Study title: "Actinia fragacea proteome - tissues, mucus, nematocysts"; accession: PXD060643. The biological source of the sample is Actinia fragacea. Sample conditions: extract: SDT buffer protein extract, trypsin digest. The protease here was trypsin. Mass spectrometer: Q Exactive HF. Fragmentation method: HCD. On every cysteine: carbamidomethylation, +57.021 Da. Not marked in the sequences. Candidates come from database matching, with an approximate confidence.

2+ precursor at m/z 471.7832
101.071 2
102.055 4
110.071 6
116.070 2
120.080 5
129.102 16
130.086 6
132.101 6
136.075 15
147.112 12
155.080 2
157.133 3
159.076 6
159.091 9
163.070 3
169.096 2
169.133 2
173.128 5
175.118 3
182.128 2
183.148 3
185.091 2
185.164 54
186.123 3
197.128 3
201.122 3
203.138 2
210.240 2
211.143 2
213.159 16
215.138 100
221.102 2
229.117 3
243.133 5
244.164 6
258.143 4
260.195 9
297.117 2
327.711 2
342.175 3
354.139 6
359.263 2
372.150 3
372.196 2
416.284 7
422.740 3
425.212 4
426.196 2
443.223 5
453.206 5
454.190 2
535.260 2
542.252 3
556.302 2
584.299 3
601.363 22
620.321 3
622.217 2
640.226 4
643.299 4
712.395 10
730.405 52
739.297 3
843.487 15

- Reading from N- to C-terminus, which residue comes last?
  Lysine, i.e. K.

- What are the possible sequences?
  VLEGQGVIK
Reliability: secure
Runners-up: none

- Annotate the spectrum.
  101.071 is immonium Q, 102.055 is immonium E, 129.102 is y1-H2O+, 130.086 is y1-NH3+, 147.112 is y1+, 185.164 is a2+, 213.159 is b2+, 215.138 is internal-LE-CO, 243.133 is internal-LE, 260.195 is y2+, 342.175 is internal-GQGV, 359.263 is y3+, 372.150 is internal-EGQG, 416.284 is y4+, 556.302 is a6+, 584.299 is b6+, 601.363 is y6+, 712.395 is y7-H2O+, 730.405 is y7+, 843.487 is y8+

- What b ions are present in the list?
  b2 and b6.